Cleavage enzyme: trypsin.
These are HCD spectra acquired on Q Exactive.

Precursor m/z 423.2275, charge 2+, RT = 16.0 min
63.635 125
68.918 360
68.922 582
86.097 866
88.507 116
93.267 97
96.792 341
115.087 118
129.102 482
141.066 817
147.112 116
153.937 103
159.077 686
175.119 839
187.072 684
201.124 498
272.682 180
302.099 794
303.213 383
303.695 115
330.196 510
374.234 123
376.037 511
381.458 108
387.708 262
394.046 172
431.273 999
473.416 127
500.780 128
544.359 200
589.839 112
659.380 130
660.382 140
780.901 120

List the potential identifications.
{"ADDIQKR": "99%"}

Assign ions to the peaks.
431.273: y3+
86.097: L/I immonium
175.119: y1+
302.099: b3+
159.077: a2+
187.072: b2+
330.196: y5++
303.213: y2+
387.708: y6++
544.359: y4+
272.682: y4++
659.380: y5+

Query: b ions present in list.
b2 and b3.

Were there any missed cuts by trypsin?
The sequence shows 1: after K6.